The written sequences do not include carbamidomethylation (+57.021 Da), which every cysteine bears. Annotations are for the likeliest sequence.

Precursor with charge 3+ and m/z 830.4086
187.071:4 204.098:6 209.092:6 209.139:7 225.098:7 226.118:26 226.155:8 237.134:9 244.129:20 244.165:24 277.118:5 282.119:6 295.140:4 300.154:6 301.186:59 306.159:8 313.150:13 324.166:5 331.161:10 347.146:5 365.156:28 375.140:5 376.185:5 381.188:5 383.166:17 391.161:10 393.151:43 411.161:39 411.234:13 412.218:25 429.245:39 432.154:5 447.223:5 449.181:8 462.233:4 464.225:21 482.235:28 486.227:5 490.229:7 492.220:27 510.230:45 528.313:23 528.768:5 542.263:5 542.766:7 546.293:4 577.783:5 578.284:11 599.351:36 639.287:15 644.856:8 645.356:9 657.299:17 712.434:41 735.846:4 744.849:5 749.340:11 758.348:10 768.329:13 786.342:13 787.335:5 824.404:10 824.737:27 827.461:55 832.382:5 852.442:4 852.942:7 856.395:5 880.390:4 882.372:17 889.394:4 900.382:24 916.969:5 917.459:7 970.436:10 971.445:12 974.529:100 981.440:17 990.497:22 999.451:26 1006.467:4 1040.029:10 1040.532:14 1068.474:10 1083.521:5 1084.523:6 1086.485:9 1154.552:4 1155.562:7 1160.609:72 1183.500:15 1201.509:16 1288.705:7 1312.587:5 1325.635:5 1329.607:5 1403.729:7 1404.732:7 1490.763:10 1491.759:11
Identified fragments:
187.071  b2
209.139  HV-CO internal
225.098  SH internal
226.155  y2-H2O
237.134  HV internal
244.129  DK internal
244.165  y2
277.118  FE internal
282.119  GSH internal
300.154  DIA internal
301.186  y3
313.150  SDK-H2O internal
324.166  SHV internal
331.161  SDK internal
376.185  VFE internal
381.188  GSHV internal
383.166  a4
391.161  FEN internal
393.151  b4-H2O
411.161  b4
411.234  y4-H2O
412.218  y4-NH3
429.245  y4
447.223  FDIA internal
449.181  WFD internal
482.235  a5
490.229  VFEN internal
492.220  b5-H2O
510.230  b5
528.313  y5
599.351  y6
639.287  b6-H2O
644.856  y11^2+
645.356  y11^2+ iso1
657.299  b6
712.434  y7
749.340  b13-H2O^2+
758.348  b13^2+
768.329  b7-H2O
786.342  b7
824.404  parent-H2O^3+
824.737  parent-NH3^3+
827.461  y8
852.442  y15^2+
852.942  y15^2+ iso1
880.390  b15-H2O^2+
882.372  b8-H2O
889.394  b15^2+
900.382  b8
916.969  y16^2+
974.529  y9
990.497  y17^2+
999.451  b9
1040.029  y18^2+
1040.532  y18^2+ iso1
1068.474  b10-H2O
1086.485  b10
1160.609  y10
1183.500  b11-H2O
1201.509  b11
1288.705  y11
1312.587  b12-NH3
1329.607  b12
1403.729  y12
1404.732  y12 iso1
1490.763  y13
1491.759  y13 iso1
Assignment: EGSHVFENVSDKWFDIAVQGPK
Assignment confidence: 99%
Modified residues: none
Mass error: +0.7 ppm
Matched intensity: 82%
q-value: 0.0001
Protein: Aminomethyltransferase (gcvT, B5Y9D5)
Residues: 130-151
Organism: Coprothermobacter proteolyticus
Precursor neutral mass: 2488.204 Da

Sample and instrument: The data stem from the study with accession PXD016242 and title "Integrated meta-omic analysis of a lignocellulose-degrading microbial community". Experimental condition: organism: SEM1b microbial consortium (Ruminiclostridium thermocellum, Coprothermobacter proteolyticus, Methanothermobacter thermautotrophicus and others); material: cells from culture; medium: spruce cellulose medium; time: 13 h. The digest was prepared with trypsin. Peptides were fragmented with HCD and the spectra were recorded on Q Exactive.